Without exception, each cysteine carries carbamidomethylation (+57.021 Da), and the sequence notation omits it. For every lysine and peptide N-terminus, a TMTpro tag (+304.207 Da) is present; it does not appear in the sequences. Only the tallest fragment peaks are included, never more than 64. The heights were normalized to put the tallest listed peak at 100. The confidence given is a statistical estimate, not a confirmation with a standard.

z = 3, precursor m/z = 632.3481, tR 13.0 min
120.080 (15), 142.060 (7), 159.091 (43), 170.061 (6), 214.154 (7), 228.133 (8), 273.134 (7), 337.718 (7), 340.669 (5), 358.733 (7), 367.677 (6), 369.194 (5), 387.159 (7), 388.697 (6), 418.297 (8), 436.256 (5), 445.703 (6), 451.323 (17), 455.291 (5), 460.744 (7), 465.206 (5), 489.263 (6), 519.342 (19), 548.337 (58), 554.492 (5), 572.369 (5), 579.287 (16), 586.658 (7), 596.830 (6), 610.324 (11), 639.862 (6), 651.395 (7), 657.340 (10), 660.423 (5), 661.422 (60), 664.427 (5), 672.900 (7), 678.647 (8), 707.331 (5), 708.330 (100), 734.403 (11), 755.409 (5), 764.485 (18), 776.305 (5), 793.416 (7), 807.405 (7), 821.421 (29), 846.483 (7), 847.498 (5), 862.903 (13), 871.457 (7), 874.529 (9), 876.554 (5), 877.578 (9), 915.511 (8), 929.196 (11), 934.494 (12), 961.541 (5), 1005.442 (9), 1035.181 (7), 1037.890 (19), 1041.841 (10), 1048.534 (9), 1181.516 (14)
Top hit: CNEIINWLD[Dehydrated]K (confidence 90%)
Elemental formula: C73[13C]14H137N17[15N]4O23S
Precursor mass error: -2.3 ppm
Bond coverage: 8 of 9
Observed mass: 1894.022 Da
Peak assignments: {"708.330": "b3", "661.422": "y3", "548.337": "y2", "159.091": "W immonium", "821.421": "b4", "451.323": "y1", "579.287": "b2", "934.494": "b5", "1048.534": "b6", "228.133": "internal IN", "793.416": "a4", "847.498": "y4", "961.541": "y5"}

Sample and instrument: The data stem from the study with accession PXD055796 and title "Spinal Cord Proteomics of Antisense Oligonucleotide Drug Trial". Source species: Homo sapiens. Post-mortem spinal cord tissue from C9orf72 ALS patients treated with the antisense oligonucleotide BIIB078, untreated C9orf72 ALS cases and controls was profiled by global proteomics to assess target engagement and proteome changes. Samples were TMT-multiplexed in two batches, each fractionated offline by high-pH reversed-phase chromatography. Experimental condition: run type: fraction series; material: spinal cord tissue; extract: high-pH reversed-phase peptide fraction; fraction: 23. For digestion, trypsin was used. Instrument: Orbitrap Astral (fragmentation by HCD).